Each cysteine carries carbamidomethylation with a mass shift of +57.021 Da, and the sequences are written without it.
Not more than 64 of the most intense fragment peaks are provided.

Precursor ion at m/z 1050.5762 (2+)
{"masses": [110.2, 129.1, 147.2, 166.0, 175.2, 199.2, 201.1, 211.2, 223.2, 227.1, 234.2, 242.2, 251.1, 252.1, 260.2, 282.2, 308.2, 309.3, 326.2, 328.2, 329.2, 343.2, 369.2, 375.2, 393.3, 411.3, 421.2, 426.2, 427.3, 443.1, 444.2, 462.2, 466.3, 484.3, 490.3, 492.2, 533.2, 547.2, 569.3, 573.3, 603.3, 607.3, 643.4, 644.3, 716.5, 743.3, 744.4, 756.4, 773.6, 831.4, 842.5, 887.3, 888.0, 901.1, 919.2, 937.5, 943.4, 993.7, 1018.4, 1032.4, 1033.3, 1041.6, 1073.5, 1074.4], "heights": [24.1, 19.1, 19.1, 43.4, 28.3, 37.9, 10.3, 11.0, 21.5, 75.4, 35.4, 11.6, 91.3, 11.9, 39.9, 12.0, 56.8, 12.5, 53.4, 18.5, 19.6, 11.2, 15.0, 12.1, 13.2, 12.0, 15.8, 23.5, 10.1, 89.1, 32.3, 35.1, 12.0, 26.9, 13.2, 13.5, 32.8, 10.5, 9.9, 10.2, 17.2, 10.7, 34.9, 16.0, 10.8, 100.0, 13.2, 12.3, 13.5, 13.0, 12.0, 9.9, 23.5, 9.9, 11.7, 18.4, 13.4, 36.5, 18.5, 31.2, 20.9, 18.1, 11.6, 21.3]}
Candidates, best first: {"LIVIDSGSKDETVPLASDLK": 0.99}
Chemical formula: C92H158N22O33; Theoretical neutral mass: 2099.1362 Da; Backbone bonds with an ion: 11 of 19; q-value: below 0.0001; Residues whose order the peaks leave open: D5-E11, P14-L15
Fragment matches: y1-H2O (129.1) | y1 (147.2) | a2 (199.2) | b2 (227.1) | y2-H2O (242.2) | y2 (260.2) | b3-H2O (308.2) | b3 (326.2) | y3 (375.2) | a4 (411.3) | b4-H2O (421.2) | y4 (462.2) | y5 (533.2) | y7 (743.3) | y7 13C (744.4) | y16 2+ (831.4) | y8 (842.5) | y17 2+ (888.0) | y18 2+ (937.5) | y9 (943.4) | parent-H2O 2+ (1041.6)

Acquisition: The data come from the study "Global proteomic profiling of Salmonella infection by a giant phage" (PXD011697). This sample is of Salmonella phage SPN3US origin. The sample: material: cells; medium: M9CA medium with glucose. Cleavage enzyme: trypsin. Instrument | Orbitrap Fusion Lumos. MS2 resolution: low (0.5 m/z tolerance).